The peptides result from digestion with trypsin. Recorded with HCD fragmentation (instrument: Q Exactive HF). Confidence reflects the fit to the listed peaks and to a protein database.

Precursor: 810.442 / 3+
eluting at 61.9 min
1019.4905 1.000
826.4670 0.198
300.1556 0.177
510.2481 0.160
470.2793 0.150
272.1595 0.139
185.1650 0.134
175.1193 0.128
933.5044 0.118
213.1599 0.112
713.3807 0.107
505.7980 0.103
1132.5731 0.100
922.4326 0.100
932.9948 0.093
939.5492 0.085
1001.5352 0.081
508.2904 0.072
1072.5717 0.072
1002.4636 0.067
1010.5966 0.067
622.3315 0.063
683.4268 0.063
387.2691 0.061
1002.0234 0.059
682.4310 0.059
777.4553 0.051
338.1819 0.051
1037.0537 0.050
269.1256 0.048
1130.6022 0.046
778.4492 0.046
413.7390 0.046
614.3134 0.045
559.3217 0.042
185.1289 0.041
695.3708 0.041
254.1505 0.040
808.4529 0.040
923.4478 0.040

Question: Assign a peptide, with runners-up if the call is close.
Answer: IVQGDTVILASSLIPGNENAVYR
Estimated probability: 0.99

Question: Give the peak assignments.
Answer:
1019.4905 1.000 y9
826.4670 0.198 b8
300.1556 0.177 ?
510.2481 0.160 y9²⁺
470.2793 0.150 ?
272.1595 0.139 internal-LAS
185.1650 0.134 a2
175.1193 0.128 y1
933.5044 0.118 ?
213.1599 0.112 b2
713.3807 0.107 b7
505.7980 0.103 ?
1132.5731 0.100 y10
922.4326 0.100 y8
932.9948 0.093 ?
939.5492 0.085 b9
1001.5352 0.081 ?
508.2904 0.072 y4
1072.5717 0.072 ?
1002.4636 0.067 y9-NH3
1010.5966 0.067 b10
622.3315 0.063 y5
683.4268 0.063 ?
387.2691 0.061 ?
1002.0234 0.059 ?
682.4310 0.059 ?
777.4553 0.051 ?
338.1819 0.051 y2
1037.0537 0.050 ?
269.1256 0.048 internal-PGN
1130.6022 0.046 ?
778.4492 0.046 ?
413.7390 0.046 ?
614.3134 0.045 b6
559.3217 0.042 ?
185.1289 0.041 internal-LA
695.3708 0.041 b7-H2O
254.1505 0.040 internal-LAS-H2O
808.4529 0.040 b8-H2O
923.4478 0.040 ?